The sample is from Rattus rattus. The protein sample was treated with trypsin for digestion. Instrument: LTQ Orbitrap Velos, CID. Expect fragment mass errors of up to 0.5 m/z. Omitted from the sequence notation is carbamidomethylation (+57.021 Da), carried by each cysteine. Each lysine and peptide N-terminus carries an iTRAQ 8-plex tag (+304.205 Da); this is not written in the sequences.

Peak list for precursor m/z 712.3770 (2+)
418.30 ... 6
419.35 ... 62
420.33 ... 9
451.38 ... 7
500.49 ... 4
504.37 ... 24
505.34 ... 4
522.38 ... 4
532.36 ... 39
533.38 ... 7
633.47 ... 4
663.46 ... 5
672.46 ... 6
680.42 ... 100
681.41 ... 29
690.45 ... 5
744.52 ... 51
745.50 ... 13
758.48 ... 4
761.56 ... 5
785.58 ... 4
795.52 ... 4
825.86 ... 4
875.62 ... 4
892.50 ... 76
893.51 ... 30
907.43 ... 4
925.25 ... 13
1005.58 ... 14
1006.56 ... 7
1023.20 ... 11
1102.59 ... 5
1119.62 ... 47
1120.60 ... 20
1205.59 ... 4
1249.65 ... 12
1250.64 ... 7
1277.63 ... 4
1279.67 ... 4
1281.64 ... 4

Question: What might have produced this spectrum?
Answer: NIPDYLNDR (confident, 99%)

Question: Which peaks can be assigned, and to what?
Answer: [(419.35, "b1"), (420.33, "b1 M+1"), (504.37, "a2"), (532.36, "b2"), (533.38, "b2 M+1"), (663.46, "y5-NH3"), (680.42, "y5"), (681.41, "y5 M+1"), (744.52, "b4"), (745.50, "b4 M+1"), (795.52, "y6"), (892.50, "y7"), (893.51, "y7 M+1"), (907.43, "b5"), (1005.58, "y8"), (1006.56, "y8 M+1"), (1249.65, "b8"), (1250.64, "b8 M+1")]